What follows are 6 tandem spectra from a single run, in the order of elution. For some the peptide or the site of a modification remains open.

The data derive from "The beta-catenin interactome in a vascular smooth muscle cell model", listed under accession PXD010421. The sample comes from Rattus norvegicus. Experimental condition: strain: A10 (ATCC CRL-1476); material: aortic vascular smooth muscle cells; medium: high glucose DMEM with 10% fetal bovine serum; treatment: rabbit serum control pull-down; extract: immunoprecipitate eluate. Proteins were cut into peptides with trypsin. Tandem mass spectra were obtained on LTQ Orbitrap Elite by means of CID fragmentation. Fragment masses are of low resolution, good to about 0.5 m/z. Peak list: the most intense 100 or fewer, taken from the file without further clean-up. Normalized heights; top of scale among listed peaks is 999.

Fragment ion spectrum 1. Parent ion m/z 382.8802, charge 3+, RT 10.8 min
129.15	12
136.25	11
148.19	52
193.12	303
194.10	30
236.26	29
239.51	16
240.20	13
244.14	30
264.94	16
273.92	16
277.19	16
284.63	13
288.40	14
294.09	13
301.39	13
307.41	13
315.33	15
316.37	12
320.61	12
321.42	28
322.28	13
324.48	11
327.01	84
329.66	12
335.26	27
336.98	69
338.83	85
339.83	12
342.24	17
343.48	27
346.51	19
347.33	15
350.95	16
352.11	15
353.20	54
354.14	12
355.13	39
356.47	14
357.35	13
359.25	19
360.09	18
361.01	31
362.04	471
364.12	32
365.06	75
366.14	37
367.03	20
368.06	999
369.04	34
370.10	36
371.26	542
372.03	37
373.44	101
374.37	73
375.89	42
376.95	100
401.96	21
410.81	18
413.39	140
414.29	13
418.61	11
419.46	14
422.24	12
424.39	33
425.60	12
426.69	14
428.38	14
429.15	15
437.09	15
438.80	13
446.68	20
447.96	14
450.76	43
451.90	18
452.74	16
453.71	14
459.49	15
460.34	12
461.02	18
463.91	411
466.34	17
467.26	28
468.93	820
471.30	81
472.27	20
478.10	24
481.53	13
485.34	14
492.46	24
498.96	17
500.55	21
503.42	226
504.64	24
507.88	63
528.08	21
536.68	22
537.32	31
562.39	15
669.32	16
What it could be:
1. [+57.0215]-YTRPTPVQK [0.80]
2. anything else [0.20]
Ions assigned:
a1	193.12
y4^2+	236.26
y6-NH3^2+	327.01
y6^2+	335.26
b5^2+	338.83
p-H2O^3+	376.95
y7^2+	413.39
y8^2+	463.91
y4	471.30
y4 isotope	472.27
b3	478.10

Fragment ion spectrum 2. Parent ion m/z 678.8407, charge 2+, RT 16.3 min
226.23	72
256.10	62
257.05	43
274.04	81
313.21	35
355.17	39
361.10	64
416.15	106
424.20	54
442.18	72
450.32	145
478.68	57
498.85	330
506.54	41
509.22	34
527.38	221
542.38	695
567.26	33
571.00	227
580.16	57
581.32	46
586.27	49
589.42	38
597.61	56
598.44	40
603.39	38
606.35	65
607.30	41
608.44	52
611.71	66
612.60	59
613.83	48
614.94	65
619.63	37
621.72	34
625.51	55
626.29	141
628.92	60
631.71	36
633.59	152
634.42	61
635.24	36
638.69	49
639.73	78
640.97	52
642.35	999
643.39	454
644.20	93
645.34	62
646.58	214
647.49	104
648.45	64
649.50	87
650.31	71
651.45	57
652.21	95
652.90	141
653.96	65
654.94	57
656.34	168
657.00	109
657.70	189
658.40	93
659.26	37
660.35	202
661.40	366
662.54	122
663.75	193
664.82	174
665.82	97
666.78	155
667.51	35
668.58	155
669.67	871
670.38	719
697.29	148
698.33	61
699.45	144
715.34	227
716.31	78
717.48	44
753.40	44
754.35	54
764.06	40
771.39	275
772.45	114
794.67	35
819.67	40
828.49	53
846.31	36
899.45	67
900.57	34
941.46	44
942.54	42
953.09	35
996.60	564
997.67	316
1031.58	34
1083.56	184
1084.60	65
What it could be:
1. SE[+57.0215]SPKEPEQLR [0.45]
2. [+57.0215]-SESPKEPEQLR [0.30]
3. anything else [0.25]
The peaks do not settle the modification site.
Ions assigned (best match):
b2-H2O	256.10
b2	274.04
b3	361.10
y3	416.15
y7^2+	450.32
y8^2+	498.85
y4-H2O	527.38
y9^2+	542.38
b5	586.27
y5	642.35
y5 isotope	643.39
p-H2O^2+	669.67
b6-H2O	697.29
b6	715.34
b6 isotope	716.31
y6-H2O	753.40
y6-NH3	754.35
y6	771.39
y6 isotope	772.45
y7	899.45
y7 isotope	900.57
b8	941.46
y8	996.60
y8 isotope	997.67
y9	1083.56
y9 isotope	1084.60

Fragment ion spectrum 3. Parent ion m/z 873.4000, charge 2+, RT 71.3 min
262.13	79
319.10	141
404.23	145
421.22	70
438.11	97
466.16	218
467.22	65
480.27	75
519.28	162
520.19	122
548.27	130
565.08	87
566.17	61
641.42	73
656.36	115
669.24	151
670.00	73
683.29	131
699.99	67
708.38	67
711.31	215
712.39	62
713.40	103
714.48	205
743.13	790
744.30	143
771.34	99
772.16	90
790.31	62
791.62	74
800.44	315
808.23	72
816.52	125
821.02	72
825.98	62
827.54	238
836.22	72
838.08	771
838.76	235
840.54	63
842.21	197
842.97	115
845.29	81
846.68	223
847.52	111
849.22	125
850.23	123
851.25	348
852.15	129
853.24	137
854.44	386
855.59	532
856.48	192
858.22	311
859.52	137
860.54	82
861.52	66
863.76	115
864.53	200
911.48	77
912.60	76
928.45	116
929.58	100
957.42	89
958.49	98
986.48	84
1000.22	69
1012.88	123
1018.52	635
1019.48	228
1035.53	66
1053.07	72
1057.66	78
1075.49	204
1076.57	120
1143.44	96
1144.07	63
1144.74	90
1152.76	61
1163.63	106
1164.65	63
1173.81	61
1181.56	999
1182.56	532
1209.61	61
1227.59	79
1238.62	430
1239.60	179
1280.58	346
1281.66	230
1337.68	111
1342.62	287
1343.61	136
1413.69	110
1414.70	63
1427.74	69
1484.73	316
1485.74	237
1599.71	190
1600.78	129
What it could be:
1. [+57.0215]-GFGFVYFQSHDAADK [0.60]
2. anything else [0.40]
Ions assigned:
b3	319.10
y4	404.23
b4	466.16
b4 isotope	467.22
y5	519.28
y6	656.36
y12^2+	714.48
y13^2+ or b13^2+	743.13
b14^2+	800.44
y14^2+	816.52
y8-NH3	854.44
p-H2O^2+	864.53
b8-NH3	986.48
y9	1018.52
y9 isotope	1019.48
y10	1181.56
y10 isotope	1182.56
b10-H2O	1209.61
b10	1227.59
y11	1280.58
y11 isotope	1281.66
b11	1342.62
b11 isotope	1343.61
b12	1413.69
b12 isotope	1414.70
y12	1427.74
y13	1484.73
y13 isotope	1485.74
b14	1599.71
b14 isotope	1600.78

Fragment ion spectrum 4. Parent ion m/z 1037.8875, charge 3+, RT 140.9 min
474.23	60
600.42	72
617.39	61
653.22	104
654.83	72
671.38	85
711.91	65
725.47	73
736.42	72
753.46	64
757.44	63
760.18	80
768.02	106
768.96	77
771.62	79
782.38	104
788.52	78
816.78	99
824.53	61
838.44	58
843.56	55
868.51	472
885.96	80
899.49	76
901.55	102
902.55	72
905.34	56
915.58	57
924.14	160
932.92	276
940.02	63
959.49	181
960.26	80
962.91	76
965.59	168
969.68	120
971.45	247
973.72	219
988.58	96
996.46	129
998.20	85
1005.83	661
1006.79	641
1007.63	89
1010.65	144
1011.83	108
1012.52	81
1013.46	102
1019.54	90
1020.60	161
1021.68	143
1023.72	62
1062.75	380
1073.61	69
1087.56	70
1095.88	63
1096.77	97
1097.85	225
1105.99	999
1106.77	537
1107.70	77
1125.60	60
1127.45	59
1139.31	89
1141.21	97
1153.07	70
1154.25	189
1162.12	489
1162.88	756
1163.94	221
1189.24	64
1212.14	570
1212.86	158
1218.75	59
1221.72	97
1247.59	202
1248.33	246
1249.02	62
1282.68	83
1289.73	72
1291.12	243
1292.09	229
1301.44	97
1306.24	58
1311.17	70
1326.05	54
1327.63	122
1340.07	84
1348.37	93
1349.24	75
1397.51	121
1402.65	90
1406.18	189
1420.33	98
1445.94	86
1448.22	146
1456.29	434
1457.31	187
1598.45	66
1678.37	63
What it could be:
1. SITNDSAVLSLFQSINSTHPQ[+0.9840]LLELLNR [0.55]
2. SITNDSAVLSLFQSIN[+0.9840]STHPQLLELLNR [0.20]
3. SITNDSAVLSLFQSINSTHPQLLELLN[+0.9840]R [0.15]
The peaks do not settle the modification site.
Ions assigned (best match):
y10^2+	617.39
b7-H2O or y17^3+	671.38
y6	757.44
b8	788.52
y15^2+	868.51
b9	901.55
b9 isotope	902.55
y16^2+	932.92
b18^2+	940.02
b10-NH3 or y26^3+	971.45
b10	988.58
y17^2+	1005.83
y18^2+	1062.75
a11	1073.61
y9	1096.77
y19^2+	1105.99
y20^2+	1162.88
y21^2+	1212.14
y22^2+	1247.59
y23^2+	1291.12
y25^2+	1406.18
y26^2+	1456.29

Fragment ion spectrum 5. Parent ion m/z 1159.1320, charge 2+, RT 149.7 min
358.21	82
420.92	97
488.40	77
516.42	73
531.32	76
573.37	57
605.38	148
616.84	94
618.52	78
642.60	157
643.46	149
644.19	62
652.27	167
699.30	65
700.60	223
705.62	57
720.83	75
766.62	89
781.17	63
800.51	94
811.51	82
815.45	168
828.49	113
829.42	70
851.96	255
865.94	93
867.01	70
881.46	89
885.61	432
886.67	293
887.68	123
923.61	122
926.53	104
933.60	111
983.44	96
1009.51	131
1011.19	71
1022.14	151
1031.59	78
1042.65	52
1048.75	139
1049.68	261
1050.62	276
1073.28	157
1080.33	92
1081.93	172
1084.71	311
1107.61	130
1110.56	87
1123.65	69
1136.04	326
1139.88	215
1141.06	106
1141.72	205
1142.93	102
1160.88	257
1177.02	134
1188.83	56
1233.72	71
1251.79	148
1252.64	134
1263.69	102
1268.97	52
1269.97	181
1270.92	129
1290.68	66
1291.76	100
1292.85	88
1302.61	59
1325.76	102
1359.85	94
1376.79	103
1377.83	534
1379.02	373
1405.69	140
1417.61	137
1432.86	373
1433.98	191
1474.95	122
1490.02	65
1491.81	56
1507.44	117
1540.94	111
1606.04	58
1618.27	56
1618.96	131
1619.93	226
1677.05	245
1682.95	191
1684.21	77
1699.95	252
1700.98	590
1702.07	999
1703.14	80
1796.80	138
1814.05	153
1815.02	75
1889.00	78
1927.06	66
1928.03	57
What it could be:
1. TAAFLLPILSQ[+0.9840]IYADGPGEALR [0.80]
2. anything else [0.20]
Ions assigned:
y4	488.40
y6	642.60
y9	885.61
y9 isotope	886.67
y10-NH3	1031.59
y10	1048.75
y20^2+	1073.28
b12-H2O	1251.79
b12-H2O isotope	1252.64
b12	1269.97
b12 isotope	1270.92
y12	1290.68
y13	1377.83
y13 isotope	1379.02
b13	1432.86
b13 isotope	1433.98
b15	1618.96
y16	1700.98
y17	1814.05
y17 isotope	1815.02
y18	1927.06
y18 isotope	1928.03

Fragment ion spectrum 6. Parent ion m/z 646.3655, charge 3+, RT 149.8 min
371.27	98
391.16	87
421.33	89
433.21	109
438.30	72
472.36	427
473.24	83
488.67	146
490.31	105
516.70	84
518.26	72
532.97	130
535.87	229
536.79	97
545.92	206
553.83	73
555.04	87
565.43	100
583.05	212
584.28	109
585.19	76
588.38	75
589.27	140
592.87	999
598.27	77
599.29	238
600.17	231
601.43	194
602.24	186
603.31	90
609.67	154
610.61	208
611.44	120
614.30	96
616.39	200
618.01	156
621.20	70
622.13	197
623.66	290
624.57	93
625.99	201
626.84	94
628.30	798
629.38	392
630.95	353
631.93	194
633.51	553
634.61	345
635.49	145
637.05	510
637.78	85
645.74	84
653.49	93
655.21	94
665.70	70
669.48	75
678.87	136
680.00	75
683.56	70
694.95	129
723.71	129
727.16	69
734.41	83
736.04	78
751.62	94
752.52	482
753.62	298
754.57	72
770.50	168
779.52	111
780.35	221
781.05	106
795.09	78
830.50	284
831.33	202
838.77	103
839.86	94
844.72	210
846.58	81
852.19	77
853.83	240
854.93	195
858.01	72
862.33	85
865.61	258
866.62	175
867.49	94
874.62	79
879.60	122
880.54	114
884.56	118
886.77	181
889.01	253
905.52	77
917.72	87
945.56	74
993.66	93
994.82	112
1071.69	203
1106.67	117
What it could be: not identified